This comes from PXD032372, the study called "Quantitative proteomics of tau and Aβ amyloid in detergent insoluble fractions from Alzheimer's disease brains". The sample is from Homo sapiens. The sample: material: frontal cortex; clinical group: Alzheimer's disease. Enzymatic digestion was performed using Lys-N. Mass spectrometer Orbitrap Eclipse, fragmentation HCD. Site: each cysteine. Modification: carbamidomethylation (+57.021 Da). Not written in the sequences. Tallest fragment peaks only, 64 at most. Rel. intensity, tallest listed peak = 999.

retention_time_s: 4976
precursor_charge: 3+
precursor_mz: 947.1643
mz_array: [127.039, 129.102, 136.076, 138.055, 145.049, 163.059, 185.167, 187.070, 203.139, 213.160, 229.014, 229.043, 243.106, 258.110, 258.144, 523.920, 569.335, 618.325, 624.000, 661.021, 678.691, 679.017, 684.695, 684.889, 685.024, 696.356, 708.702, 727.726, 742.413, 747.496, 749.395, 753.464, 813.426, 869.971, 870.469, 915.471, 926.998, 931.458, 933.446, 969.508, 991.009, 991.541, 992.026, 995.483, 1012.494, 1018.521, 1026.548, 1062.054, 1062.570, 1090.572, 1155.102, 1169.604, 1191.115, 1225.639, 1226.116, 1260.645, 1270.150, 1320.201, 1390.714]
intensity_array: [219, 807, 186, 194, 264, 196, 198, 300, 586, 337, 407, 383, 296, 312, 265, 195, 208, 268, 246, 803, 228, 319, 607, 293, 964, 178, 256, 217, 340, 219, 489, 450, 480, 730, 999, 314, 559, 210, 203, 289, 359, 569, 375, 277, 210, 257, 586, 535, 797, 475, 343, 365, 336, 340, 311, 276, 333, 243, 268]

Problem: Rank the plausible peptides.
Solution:
1. KQAQILASEAEKAEQINQAAGEASAVLA	confident

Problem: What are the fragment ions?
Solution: 203.139: y2, 569.335: b5, 753.464: b7, 1169.604: b11, 684.889: b13++, 749.395: b14++, 813.426: b15++, 869.971: b16++, 926.998: b17++, 991.009: b18++, 1026.548: b19++, 1062.054: b20++, 1090.572: b21++, 1155.102: b22++, 969.508: y11-H2O, 1260.645: b25-H2O++, 258.110: internal-AGE, 258.144: internal-SAV, 870.469: b16++ iso1

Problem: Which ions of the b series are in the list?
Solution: b5, b7, b11, b13, b14, b15, b16, b17, b18, b19, b20, b21 and b22.

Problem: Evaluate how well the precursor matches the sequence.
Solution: The theoretical value, m/z 947.1647, yields a relative error of -0.4 ppm.